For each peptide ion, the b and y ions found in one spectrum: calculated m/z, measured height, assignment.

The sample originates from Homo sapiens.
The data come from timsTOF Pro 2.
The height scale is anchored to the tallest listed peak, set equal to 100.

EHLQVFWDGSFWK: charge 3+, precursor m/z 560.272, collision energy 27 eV
254.629 44 b4(2+)
267.109 29 b2
333.192 42 y2
377.698 46 b6(2+)
380.193 16 b3
463.214 48 y7(2+)
480.261 20 y3
508.251 100 b4
528.251 39 b8(2+)
567.293 10 y4
607.320 42 b5
624.314 38 y5
739.341 82 y6
754.388 28 b6
766.852 35 b12(2+)
775.383 23 y12(2+)
925.420 25 y7
1072.489 8 y8

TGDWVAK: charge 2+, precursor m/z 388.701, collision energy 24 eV
218.150 42 y2
274.103 7 b3
317.218 38 y3
460.183 17 b4
503.298 69 y4
559.251 16 b5
618.325 53 y5
630.288 27 b6
675.346 100 y6

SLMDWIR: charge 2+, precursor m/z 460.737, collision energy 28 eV
288.203 9 y2
332.164 12 b3
474.282 34 y3
589.309 52 y4
720.350 100 y5

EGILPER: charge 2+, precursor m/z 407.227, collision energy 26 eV
300.155 8 b3
304.162 9 y2
401.214 100 y3
514.298 29 y4
627.382 5 y5
684.404 9 y6

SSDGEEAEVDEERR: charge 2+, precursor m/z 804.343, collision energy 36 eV
290.098 80 b3
331.220 100 y2
460.263 68 y3
476.162 46 b5
589.305 56 y4
803.401 86 y6